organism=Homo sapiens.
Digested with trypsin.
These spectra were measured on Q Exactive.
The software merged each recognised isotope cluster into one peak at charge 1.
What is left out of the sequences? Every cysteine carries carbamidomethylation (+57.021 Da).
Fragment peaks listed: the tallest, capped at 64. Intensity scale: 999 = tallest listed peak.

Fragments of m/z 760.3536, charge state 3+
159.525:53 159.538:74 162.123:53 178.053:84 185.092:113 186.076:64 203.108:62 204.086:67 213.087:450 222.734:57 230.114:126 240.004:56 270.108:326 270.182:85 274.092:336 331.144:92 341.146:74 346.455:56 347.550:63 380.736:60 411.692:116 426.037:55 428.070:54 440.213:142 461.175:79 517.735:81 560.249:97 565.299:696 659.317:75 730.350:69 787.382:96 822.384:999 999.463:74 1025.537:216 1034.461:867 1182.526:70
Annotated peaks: 822.384 y7, 1034.461 y9, 565.299 y5, 213.087 b2-NH3, 270.108 internal-GPD, 230.114 b2, 411.692 y7 2+, 560.249 b5, 787.382 b8, 331.144 internal-CAV, 270.182 internal-AVV, 517.735 y9 2+, 461.175 b4, 659.317 b6, 999.463 b10, 341.146 internal-AGPD, 730.350 b7
Suggested sequence: TQCAVVAGPDVFPDPCPGTYK
Posterior probability: 99%
PTMs: only the fixed ones
Chemical formula: C100H151N25O32S2
Calculated mass: 2278.0398 Da
Precursor mass error: -0.4 ppm
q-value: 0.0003
Protein: Adhesion G protein-coupled receptor L3 (ADGRL3, Q9HAR2)